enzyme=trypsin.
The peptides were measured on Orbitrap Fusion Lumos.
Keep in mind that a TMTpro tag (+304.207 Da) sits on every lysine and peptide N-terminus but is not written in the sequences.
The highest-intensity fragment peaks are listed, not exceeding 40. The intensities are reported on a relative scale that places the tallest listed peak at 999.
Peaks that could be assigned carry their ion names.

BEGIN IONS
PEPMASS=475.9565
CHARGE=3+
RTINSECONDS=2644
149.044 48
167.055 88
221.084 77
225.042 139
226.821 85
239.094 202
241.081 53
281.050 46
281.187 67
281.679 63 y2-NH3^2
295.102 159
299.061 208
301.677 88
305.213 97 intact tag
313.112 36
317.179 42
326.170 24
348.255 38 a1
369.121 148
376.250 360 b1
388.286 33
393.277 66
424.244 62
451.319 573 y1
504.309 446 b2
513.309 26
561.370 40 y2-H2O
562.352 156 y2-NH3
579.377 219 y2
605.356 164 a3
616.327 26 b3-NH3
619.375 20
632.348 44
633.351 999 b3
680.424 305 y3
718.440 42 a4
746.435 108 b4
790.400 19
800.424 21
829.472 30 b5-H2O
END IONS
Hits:
  AQEITQK (prob. 99%)
Mods: only the fixed ones
Calculated monoisotopic mass: 1424.8484 Da
Precursor error: -0.5 ppm
Matched intensity: 67%
Bond coverage: 6 of 6
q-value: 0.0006
Order taken from the database: none